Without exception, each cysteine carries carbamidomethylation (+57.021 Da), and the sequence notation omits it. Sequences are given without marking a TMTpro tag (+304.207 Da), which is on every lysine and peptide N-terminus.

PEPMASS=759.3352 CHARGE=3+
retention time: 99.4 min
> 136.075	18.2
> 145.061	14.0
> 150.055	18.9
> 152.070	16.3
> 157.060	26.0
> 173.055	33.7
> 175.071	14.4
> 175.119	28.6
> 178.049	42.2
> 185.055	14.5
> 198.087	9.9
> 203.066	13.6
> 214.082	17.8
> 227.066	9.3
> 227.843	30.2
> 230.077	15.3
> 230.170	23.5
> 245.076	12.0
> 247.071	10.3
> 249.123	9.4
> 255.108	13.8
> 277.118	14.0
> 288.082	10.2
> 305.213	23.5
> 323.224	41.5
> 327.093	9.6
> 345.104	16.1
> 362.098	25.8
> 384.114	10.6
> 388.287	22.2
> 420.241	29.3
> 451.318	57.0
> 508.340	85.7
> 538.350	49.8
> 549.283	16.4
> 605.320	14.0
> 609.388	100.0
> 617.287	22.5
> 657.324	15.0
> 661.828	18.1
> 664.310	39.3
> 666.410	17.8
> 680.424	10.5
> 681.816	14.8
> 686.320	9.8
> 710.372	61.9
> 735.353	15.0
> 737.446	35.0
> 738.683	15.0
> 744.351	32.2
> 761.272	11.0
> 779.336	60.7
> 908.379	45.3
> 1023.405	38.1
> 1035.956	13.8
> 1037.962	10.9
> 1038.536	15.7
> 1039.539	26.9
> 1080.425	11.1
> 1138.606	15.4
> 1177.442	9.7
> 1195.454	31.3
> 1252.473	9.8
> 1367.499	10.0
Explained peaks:
int(GDG)	230.077
int(DGD)	288.082
cleaved tag	305.213
int(DGDG)	345.104
b1	420.241
y1	451.318
y2	508.340
b2	549.283
y3	609.388
b3	664.310
y4	680.424
y5	737.446
b4	779.336
b5	908.379
b6	1023.405
b7	1080.425
b8-H2O	1177.442
b8	1195.454
b9	1252.473
b10	1367.499
Leading candidate: DEDDEDGDGDGDGATGK (firm)
Chemical formula: C77[13C]14H140N20[15N]4O43; Calculated mass: 2274.9857 Da; Mass error: -0.9 ppm; Share of listed intensity explained: 43%; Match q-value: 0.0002; Observed mass: 2274.984 Da; Residues the ladder does not order: G11-D12

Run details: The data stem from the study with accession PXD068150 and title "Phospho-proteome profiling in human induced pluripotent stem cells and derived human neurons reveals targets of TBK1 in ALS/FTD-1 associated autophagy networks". Species: Homo sapiens. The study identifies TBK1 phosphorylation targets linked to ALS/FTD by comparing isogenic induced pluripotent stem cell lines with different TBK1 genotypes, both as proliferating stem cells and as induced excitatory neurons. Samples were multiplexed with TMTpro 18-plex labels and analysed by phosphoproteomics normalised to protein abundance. Sample conditions: method: TMTpro 18-plex, Orbitrap HCD MS2. Proteins were subjected to digestion with trypsin. Fragmentation type: HCD.